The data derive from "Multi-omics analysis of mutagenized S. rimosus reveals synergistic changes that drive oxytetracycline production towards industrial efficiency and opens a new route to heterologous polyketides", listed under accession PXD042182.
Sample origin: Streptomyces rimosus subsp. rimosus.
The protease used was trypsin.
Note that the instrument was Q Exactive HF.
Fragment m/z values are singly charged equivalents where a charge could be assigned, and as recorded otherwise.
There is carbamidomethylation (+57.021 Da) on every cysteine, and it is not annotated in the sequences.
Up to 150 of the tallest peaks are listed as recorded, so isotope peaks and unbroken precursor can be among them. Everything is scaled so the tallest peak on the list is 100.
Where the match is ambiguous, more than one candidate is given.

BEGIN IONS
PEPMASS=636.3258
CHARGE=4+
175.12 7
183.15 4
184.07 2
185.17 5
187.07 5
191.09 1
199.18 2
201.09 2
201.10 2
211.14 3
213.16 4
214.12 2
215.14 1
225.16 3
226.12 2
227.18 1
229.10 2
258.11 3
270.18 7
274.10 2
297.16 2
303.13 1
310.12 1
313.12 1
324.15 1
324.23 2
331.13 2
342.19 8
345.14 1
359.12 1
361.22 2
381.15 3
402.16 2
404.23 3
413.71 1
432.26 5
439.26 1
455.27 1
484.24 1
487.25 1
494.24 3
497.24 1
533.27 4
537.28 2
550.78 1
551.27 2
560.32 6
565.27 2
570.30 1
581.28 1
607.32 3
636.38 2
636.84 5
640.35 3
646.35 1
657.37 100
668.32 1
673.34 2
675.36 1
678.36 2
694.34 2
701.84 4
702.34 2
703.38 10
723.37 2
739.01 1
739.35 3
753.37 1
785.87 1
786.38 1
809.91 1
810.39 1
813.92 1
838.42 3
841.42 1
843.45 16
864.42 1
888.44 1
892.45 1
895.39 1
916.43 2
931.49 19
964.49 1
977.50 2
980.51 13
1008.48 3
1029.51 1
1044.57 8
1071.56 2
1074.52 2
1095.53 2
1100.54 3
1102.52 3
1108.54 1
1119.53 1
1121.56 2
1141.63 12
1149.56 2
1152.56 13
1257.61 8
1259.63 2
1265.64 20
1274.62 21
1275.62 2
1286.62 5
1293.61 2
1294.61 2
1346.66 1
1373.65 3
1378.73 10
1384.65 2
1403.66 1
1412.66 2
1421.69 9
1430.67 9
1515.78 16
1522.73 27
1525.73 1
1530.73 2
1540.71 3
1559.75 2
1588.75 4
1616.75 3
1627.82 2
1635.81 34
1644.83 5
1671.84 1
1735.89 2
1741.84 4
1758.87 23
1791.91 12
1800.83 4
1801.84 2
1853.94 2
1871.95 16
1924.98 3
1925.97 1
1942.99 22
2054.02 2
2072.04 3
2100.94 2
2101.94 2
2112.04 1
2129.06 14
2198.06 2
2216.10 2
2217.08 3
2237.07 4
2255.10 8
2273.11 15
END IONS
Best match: LGVGSGEALNEHILGDHWPQASVR (confidence 99%)
Modified residues: none
Explained intensity: 51%
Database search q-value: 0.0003
Protein match: F420-dependent glucose-6-phosphate dehydrogenase (fgd4, A0ABY3YWL5)
Residues whose order the peaks leave open: L1-V3, S22-V23
Marked peaks:
  175.12 y(1)
  361.22 y(3)
  432.26 y(4)
  560.32 y(5)
  657.37 y(6)
  843.45 y(7)
  980.51 y(8)
  1095.53 y(9)
  1152.56 y(10)
  1265.64 y(11)
  1378.73 y(12)
  1515.78 y(13)
  1644.83 y(14)
  1758.87 y(15)
  1871.95 y(16)
  1942.99 y(17)
  2072.04 y(18)
  2129.06 y(19)
  2216.10 y(20)
  1108.54 y(20)^2+
  2273.11 y(21)
  270.18 b(3)
  640.35 y(6)-NH3
  413.71 y(7)-NH3^2+
  813.92 y(14)-H2O^2+
  1741.84 y(15)-NH3
  1853.94 y(16)-H2O
  1924.98 y(17)-H2O
  2054.02 y(18)-H2O
  2255.10 y(21)-H2O
  1259.63 b(13)-H2O
  841.42 b(17)-H2O^2+
  187.07 int GE
  199.18 int IL-CO
  201.09 int EA
  214.12 int GVG
  226.12 int PQ
  227.18 int IL
  258.11 int GEA
  274.10 int SGE
  297.16 int PQA
  310.12 int GDH
  324.15 int HW
  331.13 int GSGE
  345.14 int SGEA
  381.15 int NEH
  494.24 int LNEH
  1925.97 y(17)-H2O isotope